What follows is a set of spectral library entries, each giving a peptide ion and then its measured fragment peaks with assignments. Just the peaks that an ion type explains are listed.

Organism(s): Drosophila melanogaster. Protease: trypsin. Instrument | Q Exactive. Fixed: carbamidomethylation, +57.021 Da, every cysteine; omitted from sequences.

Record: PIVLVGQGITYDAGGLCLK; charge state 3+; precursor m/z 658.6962
129.102	9	y1-18
136.076	61	Imm-Y
147.113	13	y1
183.149	31	a2
186.087	9	internal-GQ
211.144	43	b2
213.160	11	internal-IV
215.139	9	internal-IT
279.097	10	internal-YD
310.213	45	b3
380.145	12	internal-TYD
420.227	27	y3
423.297	46	b4
522.365	32	b5
579.387	8	b6
590.329	18	y5
647.355	65	y6
707.442	10	b7
718.393	39	y7
747.442	13	b8-17
764.469	41	b8
833.417	100	y8
960.580	10	b10-18
996.483	34	y9
1097.529	60	y10
Confidence in the match: 0.99

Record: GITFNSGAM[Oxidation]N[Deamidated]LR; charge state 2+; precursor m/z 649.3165
120.081	28	Imm-F
143.117	54	a2
171.112	49	b2
175.119	75	y1
254.149	31	b3-18
272.160	35	b3
288.203	100	y2
349.148	28	internal-FNS
678.328	15	y6
765.353	52	y7
879.392	79	y8
Confidence in the match: 0.98

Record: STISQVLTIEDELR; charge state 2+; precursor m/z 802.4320
101.071	5	Imm-Q
175.119	9	y1
189.087	9	b2
216.098	10	internal-SQ
228.132	4	internal-QV
284.160	16	b3-18
288.202	5	y2
302.170	4	b3
315.166	10	internal-SQV
371.193	10	b4-18
389.205	4	b4
417.247	11	y3
428.252	4	internal-ISQV
499.251	6	b5-18
661.314	14	y5
774.394	27	y6
875.446	75	y7
988.531	100	y8
1087.595	52	y9
1302.690	27	y11
Confidence in the match: 0.99